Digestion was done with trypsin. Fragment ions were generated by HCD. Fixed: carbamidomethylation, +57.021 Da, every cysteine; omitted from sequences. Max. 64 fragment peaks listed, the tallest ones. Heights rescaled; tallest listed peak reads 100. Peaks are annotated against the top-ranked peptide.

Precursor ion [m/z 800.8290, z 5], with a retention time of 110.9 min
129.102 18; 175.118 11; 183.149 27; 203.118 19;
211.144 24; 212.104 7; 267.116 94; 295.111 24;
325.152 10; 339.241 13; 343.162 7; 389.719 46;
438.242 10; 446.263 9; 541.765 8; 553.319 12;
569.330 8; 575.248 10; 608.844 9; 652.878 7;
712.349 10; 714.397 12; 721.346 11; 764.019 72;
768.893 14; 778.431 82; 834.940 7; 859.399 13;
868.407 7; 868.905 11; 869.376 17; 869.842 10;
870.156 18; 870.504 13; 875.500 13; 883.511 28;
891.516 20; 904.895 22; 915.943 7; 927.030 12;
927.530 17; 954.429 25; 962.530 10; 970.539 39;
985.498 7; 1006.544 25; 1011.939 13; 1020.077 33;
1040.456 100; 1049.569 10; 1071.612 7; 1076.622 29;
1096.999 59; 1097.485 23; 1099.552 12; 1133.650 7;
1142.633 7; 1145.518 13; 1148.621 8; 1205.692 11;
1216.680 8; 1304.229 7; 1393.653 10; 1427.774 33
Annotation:
y1 +R: 175.118
y4 +LQH: 553.319
y6 +PQ: 778.431
y6++: 389.719
y7 +L: 891.516
y7++: 446.263
y8 +D: 1006.544
y10 +PL: 1216.680
y10++: 608.844
y12 +PN: 1427.774
y12++: 714.397
y15++ +PLK: 883.511
y16++ +S: 927.030
y17++ +S: 970.539
y18++ +V: 1020.077
y19++ +L: 1076.622
y24++: 1304.229
b2 +M[+15.9949]F: 295.111
b12: 1393.653
b16++: 868.407
b10-NH3++: 575.248
b16-H2O++: 859.399
b17-H2O++: 915.943
a2: 267.116
PL-CO internal: 183.149
PL internal: 211.144
NP internal: 212.104
PLK internal: 339.241
PTGS internal: 343.162
PTGSIL internal: 569.330
b16++ 13C: 868.905
y16++ 13C: 927.530
Putative peptide: M[+15.9949]FPM[+15.9949]DSKPSLLNPTGSILVSSPLKPNPLDLPQLQHR
Estimated probability: 0.90
Modified residues: oxidation on M1 and oxidation on M4 | Theoretical neutral mass: 3999.0962 Da | Mass error: +3.1 ppm | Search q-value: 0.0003